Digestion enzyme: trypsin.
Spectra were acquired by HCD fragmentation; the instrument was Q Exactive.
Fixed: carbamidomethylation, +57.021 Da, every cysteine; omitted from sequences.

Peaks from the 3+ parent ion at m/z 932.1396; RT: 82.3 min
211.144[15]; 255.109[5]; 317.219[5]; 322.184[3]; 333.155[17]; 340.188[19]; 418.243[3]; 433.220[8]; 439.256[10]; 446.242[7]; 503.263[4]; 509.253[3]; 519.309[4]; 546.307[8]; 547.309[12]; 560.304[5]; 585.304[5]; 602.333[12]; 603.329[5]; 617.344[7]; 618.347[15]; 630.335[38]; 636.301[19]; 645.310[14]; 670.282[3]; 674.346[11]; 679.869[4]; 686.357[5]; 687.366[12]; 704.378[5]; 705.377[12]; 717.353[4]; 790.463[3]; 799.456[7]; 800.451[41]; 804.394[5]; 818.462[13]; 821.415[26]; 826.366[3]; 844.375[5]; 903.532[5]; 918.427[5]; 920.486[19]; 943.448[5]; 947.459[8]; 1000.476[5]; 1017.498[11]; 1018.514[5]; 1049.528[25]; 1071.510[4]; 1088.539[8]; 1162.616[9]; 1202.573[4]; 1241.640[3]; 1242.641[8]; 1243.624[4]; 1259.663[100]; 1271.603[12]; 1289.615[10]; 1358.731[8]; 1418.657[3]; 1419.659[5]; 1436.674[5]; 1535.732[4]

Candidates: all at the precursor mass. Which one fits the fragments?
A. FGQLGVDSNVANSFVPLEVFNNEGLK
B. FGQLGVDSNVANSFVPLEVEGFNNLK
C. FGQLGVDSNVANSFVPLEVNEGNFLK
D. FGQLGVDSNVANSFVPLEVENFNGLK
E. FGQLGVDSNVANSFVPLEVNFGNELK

Answer: A, FGQLGVDSNVANSFVPLEVFNNEGLK. The b and y ions that match come to 24 for A, 21 for B, 21 for C, 22 for D and 22 for E.

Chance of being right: 99%
What each peak is: 211.144 = int PL; 317.219 = y3; 333.155 = b3; 340.188 = int PLE; 418.243 = a4; 439.256 = int VPLE; 446.242 = b4; 503.263 = b5; 560.304 = y5; 585.304 = b6-NH3; 602.333 = b6; 630.335 = y11^2+; 674.346 = y6; 679.869 = y12^2+; 717.353 = b7; 804.394 = b8; 821.415 = y7; 918.427 = b9; 920.486 = y8; 1000.476 = b10-NH3; 1017.498 = b10; 1049.528 = y9; 1071.510 = b11-NH3; 1088.539 = b11; 1162.616 = y10; 1202.573 = b12; 1241.640 = y11-H2O; 1242.641 = y11-NH3; 1259.663 = y11; 1271.603 = b13-H2O; 1289.615 = b13; 1358.731 = y12; 1418.657 = b14-H2O; 1419.659 = b14-NH3; 1436.674 = b14; 1535.732 = b15